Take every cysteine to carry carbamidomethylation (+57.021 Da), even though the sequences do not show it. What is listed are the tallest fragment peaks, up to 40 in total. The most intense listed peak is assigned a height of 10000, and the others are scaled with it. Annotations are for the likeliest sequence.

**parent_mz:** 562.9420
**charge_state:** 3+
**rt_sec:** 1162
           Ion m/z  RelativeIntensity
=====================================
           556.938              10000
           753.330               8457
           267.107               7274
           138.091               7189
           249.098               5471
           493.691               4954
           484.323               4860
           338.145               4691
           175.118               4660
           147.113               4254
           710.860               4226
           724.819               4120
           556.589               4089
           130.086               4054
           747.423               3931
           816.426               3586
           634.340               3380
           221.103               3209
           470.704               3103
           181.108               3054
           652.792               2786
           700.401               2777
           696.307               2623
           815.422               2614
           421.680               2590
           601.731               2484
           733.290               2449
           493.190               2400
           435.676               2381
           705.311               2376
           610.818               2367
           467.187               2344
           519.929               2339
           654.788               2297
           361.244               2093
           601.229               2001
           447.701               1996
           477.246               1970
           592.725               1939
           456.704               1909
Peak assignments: {"147.113": "y1", "361.244": "y3", "634.340": "y6", "747.423": "y7", "610.818": "y12++", "710.860": "y14++", "519.929": "y15+++", "267.107": "b2", "338.145": "b3", "467.187": "b4", "470.704": "b9++", "130.086": "y1-NH3", "249.098": "b2-H2O", "654.788": "b13-H2O++", "705.311": "b14-H2O++", "556.938": "parent-H2O+++"}
Top hit: EHAEHAAGHLSADTIK (90%)
Modified residues: none
Calculated mass: 1685.8121 Da
Explained intensity: 44%
Backbone bonds with an ion: 8 of 15
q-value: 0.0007
Taxon: Nitrososphaera viennensis
Precursor neutral mass: 1685.804 Da
Stretches of unproven order: H5-H9, S11-D13, T14-I15

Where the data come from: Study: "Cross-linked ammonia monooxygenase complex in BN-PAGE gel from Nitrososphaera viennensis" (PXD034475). Material from Nitrososphaera viennensis EN76 was analysed. Recorded for this sample: strain: EN76; material: membrane protein complex (ammonia monooxygenase band); treatment: DSSO cross-linking; medium: freshwater medium with ammonium chloride and pyruvate, continuous culture; extract: DDM membrane extract, BN-PAGE band 7. Enzymatic digestion was performed using trypsin. The measurements used Q Exactive HF as the mass spectrometer and HCD for fragmentation.